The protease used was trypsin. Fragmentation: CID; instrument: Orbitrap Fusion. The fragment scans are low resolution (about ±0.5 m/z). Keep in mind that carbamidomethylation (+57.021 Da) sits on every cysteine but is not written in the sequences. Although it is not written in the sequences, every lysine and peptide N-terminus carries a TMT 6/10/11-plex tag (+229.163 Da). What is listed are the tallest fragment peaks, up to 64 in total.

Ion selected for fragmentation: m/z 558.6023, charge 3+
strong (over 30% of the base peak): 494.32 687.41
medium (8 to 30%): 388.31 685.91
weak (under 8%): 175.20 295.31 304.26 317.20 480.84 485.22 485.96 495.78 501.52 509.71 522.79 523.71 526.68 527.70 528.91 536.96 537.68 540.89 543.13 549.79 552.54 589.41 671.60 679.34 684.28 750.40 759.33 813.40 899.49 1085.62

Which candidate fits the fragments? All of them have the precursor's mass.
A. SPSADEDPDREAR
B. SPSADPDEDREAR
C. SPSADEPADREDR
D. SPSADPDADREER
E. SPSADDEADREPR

(D)
b and y ions matched in the spectrum: 7 for A, 9 for B, 7 for C, 14 for D and 7 for E.

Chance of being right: 99%
Fragment ions:
175.20	y1
304.26	y2
295.31	y4 2+
388.31	y6 2+
494.32	y8 2+
687.41	b5
899.49	b7
685.91	b11 2+
750.40	b12 2+